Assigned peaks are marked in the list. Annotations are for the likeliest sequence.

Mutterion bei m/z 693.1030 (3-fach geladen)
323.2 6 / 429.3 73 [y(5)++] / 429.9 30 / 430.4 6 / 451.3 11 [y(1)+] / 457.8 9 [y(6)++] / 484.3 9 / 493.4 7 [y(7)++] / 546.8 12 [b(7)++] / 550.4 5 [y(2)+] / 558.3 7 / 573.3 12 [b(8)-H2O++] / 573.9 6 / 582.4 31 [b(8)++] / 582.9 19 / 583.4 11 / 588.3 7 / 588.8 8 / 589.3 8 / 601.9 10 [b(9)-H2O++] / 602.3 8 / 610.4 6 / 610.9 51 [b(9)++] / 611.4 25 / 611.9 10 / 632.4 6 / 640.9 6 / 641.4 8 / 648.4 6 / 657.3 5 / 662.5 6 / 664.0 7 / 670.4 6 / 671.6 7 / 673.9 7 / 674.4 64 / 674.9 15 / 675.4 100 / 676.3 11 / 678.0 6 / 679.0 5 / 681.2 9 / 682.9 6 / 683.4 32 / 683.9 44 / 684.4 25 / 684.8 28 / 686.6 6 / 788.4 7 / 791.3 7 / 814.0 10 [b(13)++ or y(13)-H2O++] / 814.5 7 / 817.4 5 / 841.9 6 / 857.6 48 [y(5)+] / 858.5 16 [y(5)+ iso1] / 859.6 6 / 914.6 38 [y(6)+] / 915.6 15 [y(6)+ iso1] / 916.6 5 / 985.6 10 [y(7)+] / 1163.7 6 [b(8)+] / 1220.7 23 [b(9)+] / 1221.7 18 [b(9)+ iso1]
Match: K[iTRAQ8plex]QGTIFLAGPPLVK[iTRAQ8plex]
Estimated confidence: 75%
Neutral mass: 2076.287 Da

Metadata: Sample species: Homo sapiens. Conditions of this sample: material: brain frontal lobe extract; clinical group: non-dementia postmortem; extract: streptavidin affinity capture eluate with biotinylated somatostatin peptide baits; mixed baits: SST28, SST14, SST14Δ7–10 control. Digestion protease: trypsin. Precursors were fragmented using CID; instrument: Orbitrap Fusion ETD. MS2 resolution: low (0.5 m/z tolerance).